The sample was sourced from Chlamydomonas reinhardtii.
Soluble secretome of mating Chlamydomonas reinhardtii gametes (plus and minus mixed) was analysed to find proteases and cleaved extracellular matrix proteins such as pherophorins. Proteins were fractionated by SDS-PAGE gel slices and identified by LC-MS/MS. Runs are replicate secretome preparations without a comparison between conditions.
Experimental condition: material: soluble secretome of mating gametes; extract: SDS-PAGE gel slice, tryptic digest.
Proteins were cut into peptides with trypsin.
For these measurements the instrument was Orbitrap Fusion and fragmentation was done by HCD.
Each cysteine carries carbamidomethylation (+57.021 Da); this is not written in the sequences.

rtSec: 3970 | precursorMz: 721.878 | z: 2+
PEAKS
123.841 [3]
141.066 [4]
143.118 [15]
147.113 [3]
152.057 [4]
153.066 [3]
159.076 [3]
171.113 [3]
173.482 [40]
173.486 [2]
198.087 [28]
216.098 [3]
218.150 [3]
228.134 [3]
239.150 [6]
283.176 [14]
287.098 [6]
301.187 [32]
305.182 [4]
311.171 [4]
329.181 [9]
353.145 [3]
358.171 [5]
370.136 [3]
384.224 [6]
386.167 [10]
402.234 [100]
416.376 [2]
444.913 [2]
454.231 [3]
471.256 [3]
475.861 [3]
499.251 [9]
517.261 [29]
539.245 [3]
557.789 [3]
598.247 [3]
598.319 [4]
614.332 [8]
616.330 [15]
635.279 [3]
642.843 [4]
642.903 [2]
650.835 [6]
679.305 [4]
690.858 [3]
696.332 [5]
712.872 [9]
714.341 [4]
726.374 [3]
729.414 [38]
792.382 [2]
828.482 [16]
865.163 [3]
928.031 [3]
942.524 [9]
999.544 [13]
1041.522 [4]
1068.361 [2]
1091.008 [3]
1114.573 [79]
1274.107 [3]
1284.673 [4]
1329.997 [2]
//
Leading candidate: GTGIN(deam)GNVLVDPSAK (prob. 0.99)
Share of listed intensity explained: 78%; Backbone bonds with an ion: 13 of 14; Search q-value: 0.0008; Observed mass: 1441.741 Da; Residues the ladder does not order: G1-T2
Matched peaks: b2-H2O at 141.066, int GI-CO at 143.118, y1 at 147.113, b2 at 159.076, int GI at 171.113, b3-H2O at 198.087, b3 at 216.098, y2 at 218.150, int N(deam)GN at 287.098, a4 at 301.187, y3 at 305.182, b4-H2O at 311.171, b4 at 329.181, y4-H2O at 384.224, int N(deam)GNV at 386.167, y4 at 402.234, y5-H2O at 499.251, y5 at 517.261, y11++ at 557.789, b7-NH3 at 598.247, y6-H2O at 598.319, y12++ at 614.332, y6 at 616.330, y13++ at 642.843, b8-H2O at 696.332, precursor-H2O++ at 712.872, b8 at 714.341, y7 at 729.414, y8 at 828.482, y9 at 942.524, y10 at 999.544, b11 at 1041.522, y11 at 1114.573, y13 at 1284.673